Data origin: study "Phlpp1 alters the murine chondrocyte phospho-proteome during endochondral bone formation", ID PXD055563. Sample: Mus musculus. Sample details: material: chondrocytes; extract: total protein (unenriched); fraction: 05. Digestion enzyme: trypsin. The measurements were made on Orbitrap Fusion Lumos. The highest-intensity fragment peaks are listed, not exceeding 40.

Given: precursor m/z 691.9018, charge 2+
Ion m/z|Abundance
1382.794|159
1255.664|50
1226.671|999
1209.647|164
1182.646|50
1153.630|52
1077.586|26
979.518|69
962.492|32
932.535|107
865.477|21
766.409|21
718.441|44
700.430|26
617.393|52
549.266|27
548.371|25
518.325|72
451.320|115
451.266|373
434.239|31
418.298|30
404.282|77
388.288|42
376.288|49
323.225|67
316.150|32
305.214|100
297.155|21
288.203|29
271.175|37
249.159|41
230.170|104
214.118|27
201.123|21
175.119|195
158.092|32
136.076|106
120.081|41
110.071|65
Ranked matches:
- [+304.2071]-VNVTVDYIR (firm)
Chemical formula: C56[13C]7H104N14[15N]2O18 | Calculated mass: 1381.7890 Da | Mass error: +0.0 ppm | Share of listed intensity explained: 47% | Source protein: Staphylococcal nuclease domain-containing protein 1 (Snd1, Q78PY7) | Taxon: Mus musculus | Measured neutral mass: 1381.789 Da
Labelled peaks:
y(1)	175.12
y(2)	288.20
y(3)	451.27
y(6)	766.41
y(7)	865.48
y(8)	979.52
b(1)	404.28
b(2)	518.33
b(3)	617.39
b(4)	718.44
b(6)	932.54
y(1)-NH3	158.09
y(2)-NH3	271.18
y(3)-NH3	434.24
y(4)-NH3	549.27
y(8)-NH3	962.49
b(4)-H2O	700.43
b(7)-H2O	1077.59
a(1)	376.29
precursor	1382.79
int TVD	316.15
immonium Y	136.08
intact tag	305.21